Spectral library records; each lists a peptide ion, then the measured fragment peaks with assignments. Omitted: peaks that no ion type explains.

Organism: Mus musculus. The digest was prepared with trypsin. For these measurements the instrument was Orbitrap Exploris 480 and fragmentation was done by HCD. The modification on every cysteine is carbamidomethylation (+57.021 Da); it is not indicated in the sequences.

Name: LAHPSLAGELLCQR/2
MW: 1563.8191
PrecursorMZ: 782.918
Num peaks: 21
110.071 47 imm(H)
254.151 4 internal SLA-H2O
258.109 14 internal AGE
272.161 4 internal SLA
300.155 18 internal GEL
304.178 9 b3-H2O
322.188 75 b3
371.192 15 internal LAGE
429.215 4 y7-H2O++
622.327 12 y11++
681.851 21 y12-H2O++
689.376 5 y5
690.387 5 b7
690.856 22 y12++
691.355 23 y12++ M+1
774.403 4 precursor-NH3++
875.442 14 y7
946.481 14 y8
1059.562 6 y9
1146.598 10 y10
1243.648 100 y11
Confidence: confident, 99%

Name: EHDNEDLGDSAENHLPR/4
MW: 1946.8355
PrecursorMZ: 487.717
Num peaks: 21
110.072 26 imm(H)
175.119 20 y1
249.098 9 b2-H2O
267.108 15 b2
272.172 55 y2
382.137 8 b3
385.256 13 y3
418.723 15 y7++
462.239 37 y8++
496.183 12 b4
519.753 22 y9++
522.316 12 y4
539.253 13 y10-H2O++
539.756 13 y10-NH3++
548.264 100 y10++
604.806 13 y11++
625.221 16 b5
636.353 15 y5
722.238 24 b6-H2O
740.247 60 b6
765.401 15 y6
Confidence: confident, 99%

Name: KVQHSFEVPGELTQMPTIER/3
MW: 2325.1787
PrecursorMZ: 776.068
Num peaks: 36
110.071 11 imm(H)
120.081 7 imm(F)
155.081 10 internal PG
175.119 16 y1
201.124 10 internal EV-CO
215.139 6 internal LT
229.119 13 internal EV
230.115 11 internal TQ
284.125 29 internal PGE
308.177 12 y5++
397.208 18 internal PGEL
428.720 21 b7++
478.254 13 b8++
493.285 6 b4
615.348 98 y5
619.811 26 b11++
626.311 11 internal PGELTQ
676.357 15 b12++
677.346 14 y12-H2O++
686.350 48 y12++
717.881 8 b13-H2O++
729.352 7 y6-NH3
746.388 55 y6
770.388 7 precursor-NH3+++
790.895 9 b14++
791.407 15 y14-H2O++
856.431 33 b7
874.444 45 y7
937.480 13 b8-H2O
955.499 100 b8
975.492 62 y8
1088.580 18 y9
1238.613 18 b11
1274.647 7 y11
1351.691 7 b12
1371.692 17 y12
Confidence: confident, 99%